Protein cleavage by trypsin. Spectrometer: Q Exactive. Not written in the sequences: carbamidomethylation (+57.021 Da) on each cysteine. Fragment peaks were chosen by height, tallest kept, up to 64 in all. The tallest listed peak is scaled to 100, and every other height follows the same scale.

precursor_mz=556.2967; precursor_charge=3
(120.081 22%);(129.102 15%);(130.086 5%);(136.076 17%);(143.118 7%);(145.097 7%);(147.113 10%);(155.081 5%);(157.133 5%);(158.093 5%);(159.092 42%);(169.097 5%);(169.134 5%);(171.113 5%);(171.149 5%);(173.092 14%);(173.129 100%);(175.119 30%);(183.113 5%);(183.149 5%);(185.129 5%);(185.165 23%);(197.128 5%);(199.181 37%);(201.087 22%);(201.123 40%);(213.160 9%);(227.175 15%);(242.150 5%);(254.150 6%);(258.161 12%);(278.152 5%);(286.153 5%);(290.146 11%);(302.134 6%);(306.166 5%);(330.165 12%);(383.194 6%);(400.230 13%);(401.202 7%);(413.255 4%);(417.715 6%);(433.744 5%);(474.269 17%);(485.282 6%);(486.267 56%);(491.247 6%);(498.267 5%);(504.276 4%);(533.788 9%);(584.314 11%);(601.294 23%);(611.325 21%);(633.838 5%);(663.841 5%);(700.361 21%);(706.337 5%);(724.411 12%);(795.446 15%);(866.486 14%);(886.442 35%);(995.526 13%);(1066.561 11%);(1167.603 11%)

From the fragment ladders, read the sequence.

Precursor record: m/z 556.2967 | charge 3+ | neutral mass 1665.868 Da.

We read the y series from the C-terminus, starting from water plus a proton (19.018):
y1 175.119: +156.101 = R
y? 474.269: +299.150 = possibly L/I + W
y? 611.325: +137.056 = H
y? 724.411: +113.086 = L/I
y? 795.446: +71.035 = A
y? 866.486: +71.040 = A
y? 995.526: +129.040 = E
y? 1066.561: +71.035 = A
y? 1167.603: +101.042 = T
Delta (MH+ - last y): 499.27 = an unassigned stretch

b series, N-terminal residue first, counted from a proton (1.007):
b2 201.123: +200.116 = possibly L/I + S, or T + V
b3 330.165: +129.042 = E
b4 401.202: +71.037 = A

Between the cleavages of b 401.202 and y 1167.603, by the precursor mass: 99.08 = V

That gives [200.116]EAVTAEAALH[299.150]R; these steps do not settle the rest. L stands for leucine or isoleucine, which have the same mass.

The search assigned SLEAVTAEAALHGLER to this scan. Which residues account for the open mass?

- SL: calculated 200.116, observed 200.116
- GLE: calculated 299.148, observed 299.150
Whole peptide: calculated 1665.869 Da, measured 1665.868.

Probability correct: 99%
Explained peaks: 173.129 is a2 | 201.123 is b2 | 175.119 is y1 | 201.087 is internal EA | 611.325 is y5 | 474.269 is y4 | 795.446 is y7 | 866.486 is y8 | 173.092 is internal TA | 995.526 is y9 | 724.411 is y6 | 330.165 is b3 | 584.314 is y11^2 | 1066.561 is y10 | 1167.603 is y11 | 533.788 is y10^2 | 143.118 is internal AV-CO | 401.202 is b4 | 145.097 is internal TA-CO | 383.194 is b4-H2O | 302.134 is internal TAE | 433.744 is y8^2 | 157.133 is internal AL-CO | 155.081 is internal TA-H2O | 286.153 is y2-H2O | 498.267 is y9^2 | 185.129 is internal AL | 306.166 is y5^2 | 633.838 is y12^2 | 183.113 is b2-H2O | 158.093 is y1-NH3 | 171.113 is internal AV